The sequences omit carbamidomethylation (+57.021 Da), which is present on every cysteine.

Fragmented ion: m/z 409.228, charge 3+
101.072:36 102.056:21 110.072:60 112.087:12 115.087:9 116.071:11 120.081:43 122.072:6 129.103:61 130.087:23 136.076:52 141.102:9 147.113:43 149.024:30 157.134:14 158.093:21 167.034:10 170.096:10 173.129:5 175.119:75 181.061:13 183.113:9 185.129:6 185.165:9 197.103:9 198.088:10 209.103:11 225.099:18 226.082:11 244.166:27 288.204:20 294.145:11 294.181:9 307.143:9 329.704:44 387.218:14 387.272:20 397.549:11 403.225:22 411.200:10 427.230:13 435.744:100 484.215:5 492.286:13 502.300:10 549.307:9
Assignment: QNLPDRDLVR
ID confidence: 99%
Modifications: none | Cleavages seen: 8 of 9 | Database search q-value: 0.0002 | Protein match: Uncharacterized protein (A0A3Q2GVX6) | Taxon: Equus caballus | Residues the ladder does not order: L8-V9
Peak labels: a1 101.072; imm R-NH3 112.087; y1-NH3 158.093; y1 175.119; b2-H2O 225.099; b2-NH3 226.082; y5^2 329.704; y6^2 387.218; y3 387.272; precursor-H2O^3 403.225; b7-H2O^2 411.200; y7-NH3^2 427.230; y7^2 435.744; int PDRD 484.215; y8^2 492.286; y4 502.300; y9^2 549.307

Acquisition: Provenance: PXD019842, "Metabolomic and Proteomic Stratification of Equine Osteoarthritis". Derived from Equus caballus. Synovial fluid from horses with varying osteoarthritis severity was analysed by label-free proteomics, both native and after ProteoMiner depletion. The study aims to find protein markers that stratify osteoarthritis severity. Synovial fluid treated with hyaluronidase and filtered; native or ProteoMiner-depleted; trypsin (plus Lys-C for depleted) digestion; nanoLC Q Exactive, 60, 90 or 120 min gradients. Sample conditions: material: synovial fluid; extract: ProteoMiner depleted. Digestion: trypsin. Spectra were acquired on Q Exactive.